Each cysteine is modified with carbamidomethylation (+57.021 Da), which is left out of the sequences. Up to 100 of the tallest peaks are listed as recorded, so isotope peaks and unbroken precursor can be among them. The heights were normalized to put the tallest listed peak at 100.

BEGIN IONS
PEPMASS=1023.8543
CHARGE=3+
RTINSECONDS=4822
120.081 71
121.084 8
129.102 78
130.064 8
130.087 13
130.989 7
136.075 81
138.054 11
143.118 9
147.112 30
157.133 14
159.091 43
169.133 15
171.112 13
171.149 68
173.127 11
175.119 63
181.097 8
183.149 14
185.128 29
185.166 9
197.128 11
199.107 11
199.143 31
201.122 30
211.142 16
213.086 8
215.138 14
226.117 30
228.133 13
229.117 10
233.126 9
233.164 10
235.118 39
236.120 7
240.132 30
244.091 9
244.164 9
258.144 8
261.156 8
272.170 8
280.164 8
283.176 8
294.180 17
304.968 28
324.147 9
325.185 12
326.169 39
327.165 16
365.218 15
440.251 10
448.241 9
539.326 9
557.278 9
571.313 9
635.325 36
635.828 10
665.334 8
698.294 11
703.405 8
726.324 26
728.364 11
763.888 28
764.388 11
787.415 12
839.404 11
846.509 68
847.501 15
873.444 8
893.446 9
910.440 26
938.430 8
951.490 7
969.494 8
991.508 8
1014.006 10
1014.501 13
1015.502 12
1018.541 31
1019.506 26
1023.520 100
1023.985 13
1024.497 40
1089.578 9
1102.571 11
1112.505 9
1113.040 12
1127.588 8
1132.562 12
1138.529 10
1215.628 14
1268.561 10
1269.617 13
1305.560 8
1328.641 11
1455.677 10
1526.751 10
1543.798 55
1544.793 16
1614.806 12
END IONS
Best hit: VVEKDSDVFLHWAPVEEAGDPTQILFK
Certainty: 0.90
Mods: none | Mass error: -2.7 ppm | Matched intensity: 43% | Cleavages seen: 12 of 26 | From protein: TBC1 domain family member 17 (Tbc1d17, Q8BYH7) | Location: 37-63 | Taxon: Mus musculus | Residues whose order the peaks leave open: E3-D5, S6-F9, P14-E17, G19-D20, P21-L25
Fragment assignments:
147.11	y1
294.18	y2
846.51	y7
1018.54	y9
1089.58	y10
1543.80	y14
1614.81	y15
969.49	y17++
199.14	b2
571.31	b5
1019.51	b9
1132.56	b10
1269.62	b11
635.33	b11++
728.36	b12++
1526.75	b13
763.89	b13++
1112.51	b20++
129.10	y1-H2O
130.09	y1-NH3
665.33	y12-H2O++
171.15	a2
991.51	a9
244.09	int. AGD
326.17	int. PVE
327.17	int. PTQ
440.25	int. PTQI
120.08	imm(F)
159.09	imm(W)
121.08	imm(F) isotope
635.83	b11++ isotope
764.39	b13++ isotope
1544.79	y14 isotope

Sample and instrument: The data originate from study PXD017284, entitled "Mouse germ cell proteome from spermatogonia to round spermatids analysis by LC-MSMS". Sample organism: Mus musculus. The sample: material: male germ cells; fraction: fraction 3. Protein digestion was performed with trypsin. Instrument = Q Exactive HF; fragmentation = HCD.